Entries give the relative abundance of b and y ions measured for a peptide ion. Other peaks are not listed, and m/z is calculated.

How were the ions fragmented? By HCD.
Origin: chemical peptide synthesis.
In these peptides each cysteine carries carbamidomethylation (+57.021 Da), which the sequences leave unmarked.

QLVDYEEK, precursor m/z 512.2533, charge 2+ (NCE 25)
Mz 683.288, int 100, label y5+
Mz 782.357, int 62, label y6+
Mz 568.261, int 41, label y4+
Mz 391.682, int 34, label y6++
Mz 276.155, int 23, label y2+
Mz 242.150, int 17, label b2+
Mz 405.198, int 16, label y3+
Mz 147.113, int 10, label y1+
Mz 895.441, int 5, label y7+
Mz 341.218, int 5, label b3+
Mz 456.245, int 1, label b4+
Mz 448.224, int 1, label y7++
Mz 877.394, int 1, label b7+
Mz 748.351, int 1, label b6+
Mz 342.148, int 1, label y5++
Mz 619.309, int 1, label b5+

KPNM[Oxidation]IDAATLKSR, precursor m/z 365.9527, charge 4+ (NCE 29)
Mz 431.243, int 100, label y8++
Mz 390.246, int 56, label y3+
Mz 373.730, int 56, label y7++
Mz 604.378, int 49, label y5+
Mz 487.233, int 48, label b4+
Mz 340.198, int 44, label b3+
Mz 503.330, int 39, label y4+
Mz 338.211, int 38, label y6++
Mz 175.119, int 35, label y1+
Mz 302.692, int 27, label y5++
Mz 262.151, int 27, label y2+
Mz 226.155, int 23, label b2+
Mz 675.415, int 23, label y6+
Mz 244.120, int 15, label b4++
Mz 487.785, int 11, label y9++
Mz 746.452, int 6, label y7+
Mz 252.169, int 6, label y4++
Mz 600.317, int 5, label b5+
Mz 600.326, int 5, label b11++
Mz 861.479, int 5, label y8+
Mz 195.627, int 3, label y3++

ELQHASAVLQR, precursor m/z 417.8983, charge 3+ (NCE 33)
Mz 416.262, int 100, label y3+
Mz 303.178, int 39, label y2+
Mz 175.119, int 36, label y1+
Mz 515.330, int 28, label y4+
Mz 744.436, int 17, label y7+
Mz 586.367, int 15, label y5+
Mz 673.399, int 11, label y6+
Mz 441.251, int 6, label y8++
Mz 666.321, int 2, label b6+
Mz 579.289, int 2, label b5+
Mz 208.634, int 2, label y3++
Mz 737.358, int 2, label b7+
Mz 881.495, int 2, label y8+

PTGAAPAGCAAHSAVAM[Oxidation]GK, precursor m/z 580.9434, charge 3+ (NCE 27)
Mz 672.313, int 100, label y14++
Mz 771.861, int 68, label y17++
Mz 822.385, int 40, label y18++
Mz 707.832, int 29, label y15++
Mz 199.108, int 24, label b2+
Mz 398.203, int 18, label b5+
Mz 327.166, int 14, label b4+
Mz 679.344, int 8, label y7+
Mz 743.350, int 7, label y16++
Mz 816.403, int 6, label y8+
Mz 588.268, int 6, label y12++
Mz 256.129, int 6, label b3+
Mz 408.705, int 5, label y8++
Mz 422.207, int 5, label y4+
Mz 147.113, int 4, label y1+
Mz 204.134, int 4, label y2+
Mz 559.758, int 3, label y11++
Mz 623.787, int 3, label y13++
Mz 660.312, int 3, label b15++
Mz 531.743, int 3, label b12++
Mz 592.312, int 2, label y6+
Mz 610.777, int 2, label b14++
Mz 887.440, int 2, label y9+
Mz 695.830, int 2, label b16++

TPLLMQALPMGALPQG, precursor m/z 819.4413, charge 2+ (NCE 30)
Mz 301.151, int 100, label y3+
Mz 868.496, int 24, label b8+
Mz 755.412, int 16, label b7+
Mz 684.375, int 8, label b6+
Mz 204.098, int 7, label y2+
Mz 1224.648, int 5, label b12+
Mz 1337.732, int 5, label b13+
Mz 414.235, int 5, label y4+
Mz 425.276, int 3, label b4+
Mz 312.192, int 2, label b3+

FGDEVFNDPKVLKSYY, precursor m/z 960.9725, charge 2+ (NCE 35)
Mz 320.124, int 100, label b3+
Mz 449.167, int 75, label b4+
Mz 997.572, int 43, label y8+
Mz 560.271, int 32, label y4+
Mz 548.235, int 23, label b5+
Mz 205.097, int 22, label b2+
Mz 345.145, int 21, label y2+
Mz 673.356, int 19, label y5+
Mz 182.081, int 11, label y1+
Mz 1373.710, int 10, label y11+
Mz 924.373, int 9, label b8+
Mz 772.424, int 7, label y6+
Mz 1248.589, int 6, label b11+
Mz 695.304, int 5, label b6+
Mz 1361.674, int 5, label b12+
Mz 1226.642, int 4, label y10+
Mz 432.177, int 4, label y3+
Mz 499.289, int 3, label y8++
Mz 1112.599, int 3, label y9+
Mz 1472.778, int 3, label y12+
Mz 687.359, int 3, label y11++
Mz 900.519, int 3, label y7+
Mz 788.904, int 2, label b14++
Mz 801.414, int 2, label y13++
Mz 1149.521, int 2, label b10+
Mz 809.346, int 2, label b7+
Mz 870.436, int 1, label b15++
Mz 736.893, int 1, label y12++
Mz 613.824, int 1, label y10++
Mz 858.928, int 1, label y14++

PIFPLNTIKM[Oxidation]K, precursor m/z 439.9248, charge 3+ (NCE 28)
Mz 554.315, int 100, label y9++
Mz 480.781, int 76, label y8++
Mz 211.144, int 41, label b2+
Mz 358.213, int 15, label b3+
Mz 750.418, int 15, label y6+
Mz 422.243, int 14, label y3+
Mz 455.265, int 12, label b4+
Mz 610.857, int 11, label y10++
Mz 960.555, int 10, label y8+
Mz 147.113, int 10, label y1+
Mz 636.375, int 9, label y5+
Mz 568.349, int 9, label b5+
Mz 294.148, int 7, label y2+
Mz 863.502, int 7, label y7+
Mz 682.392, int 7, label b6+
Mz 432.255, int 6, label y7++
Mz 535.327, int 5, label y4+

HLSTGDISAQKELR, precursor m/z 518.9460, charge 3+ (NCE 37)
Mz 611.278, int 100, label b6+
Mz 251.150, int 99, label b2+
Mz 831.468, int 97, label y7+
Mz 288.203, int 61, label y2+
Mz 744.436, int 56, label y6+
Mz 545.341, int 55, label y4+
Mz 673.399, int 48, label y5+
Mz 175.119, int 37, label y1+
Mz 417.246, int 33, label y3+
Mz 416.238, int 22, label y7++
Mz 1116.601, int 17, label y10+
Mz 944.552, int 16, label y8+
Mz 724.362, int 14, label b7+
Mz 652.844, int 12, label y12++
Mz 472.780, int 12, label y8++
Mz 496.251, int 12, label b5+
Mz 338.182, int 11, label b3+
Mz 558.804, int 10, label y10++
Mz 372.722, int 8, label y6++
Mz 811.394, int 6, label b8+
Mz 1059.579, int 6, label y9+
Mz 709.386, int 5, label y13++
Mz 406.201, int 4, label b8++
Mz 439.230, int 4, label b4+
Mz 273.174, int 4, label y4++
Mz 1217.648, int 3, label y11+
Mz 530.293, int 2, label y9++
Mz 882.432, int 2, label b9+
Mz 1304.680, int 2, label y12+
Mz 337.203, int 2, label y5++
Mz 306.143, int 2, label b6++

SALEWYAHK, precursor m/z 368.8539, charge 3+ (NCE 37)
Mz 284.172, int 100, label y2+
Mz 355.209, int 58, label y3+
Mz 159.076, int 47, label b2+
Mz 518.272, int 38, label y4+
Mz 147.113, int 24, label y1+
Mz 704.352, int 20, label y5+
Mz 272.160, int 10, label b3+
Mz 833.394, int 7, label y6+
Mz 401.203, int 3, label b4+
Mz 178.108, int 1, label y3++
Mz 259.640, int 1, label y4++
Mz 142.589, int 1, label y2++

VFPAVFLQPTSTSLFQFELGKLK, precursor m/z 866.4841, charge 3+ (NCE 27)
Mz 848.469, int 100, label y15++
Mz 1042.575, int 54, label y18++
Mz 1176.154, int 39, label y21++
Mz 912.499, int 35, label y16++
Mz 969.041, int 32, label y17++
Mz 415.234, int 29, label b4+
Mz 1092.109, int 23, label y19++
Mz 247.144, int 22, label b2+
Mz 1695.932, int 16, label y15+
Mz 1127.628, int 12, label y20++
Mz 1109.635, int 12, label y9+
Mz 834.508, int 10, label y7+
Mz 962.567, int 9, label y8+
Mz 514.302, int 8, label b5+
Mz 687.440, int 6, label y6+
Mz 445.313, int 6, label y4+
Mz 774.455, int 5, label b7+
Mz 661.371, int 5, label b6+
Mz 558.397, int 5, label y5+
Mz 344.197, int 5, label b3+
Mz 260.197, int 4, label y2+
Mz 147.113, int 4, label y1+
Mz 555.321, int 4, label y9++
Mz 749.419, int 4, label y13++
Mz 1497.831, int 4, label y13+
Mz 1309.751, int 3, label y11+
Mz 1222.719, int 3, label y10+
Mz 799.943, int 3, label y14++
Mz 481.787, int 2, label y8++
Mz 388.292, int 2, label y3+

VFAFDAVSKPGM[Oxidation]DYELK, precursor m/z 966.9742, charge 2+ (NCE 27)
Mz 968.439, int 100, label y8+
Mz 1183.566, int 62, label y10+
Mz 651.314, int 49, label b6+
Mz 247.144, int 42, label b2+
Mz 260.197, int 37, label y2+
Mz 318.181, int 36, label b3+
Mz 750.382, int 29, label b7+
Mz 1353.672, int 27, label y12+
Mz 843.906, int 26, label y15++
Mz 552.303, int 25, label y4+
Mz 1119.583, int 24, label b11+
Mz 147.113, int 21, label y1+
Mz 1096.534, int 20, label y9+
Mz 808.387, int 19, label y14++
Mz 580.277, int 19, label b5+
Mz 837.414, int 18, label b8+
Mz 1282.635, int 15, label y11+
Mz 1468.699, int 14, label y13+
Mz 965.509, int 13, label b9+
Mz 917.440, int 13, label y16++
Mz 1381.646, int 13, label b13+
Mz 667.330, int 11, label y5+
Mz 1673.752, int 10, label b15+
Mz 1615.767, int 9, label y14+
Mz 677.340, int 8, label y12++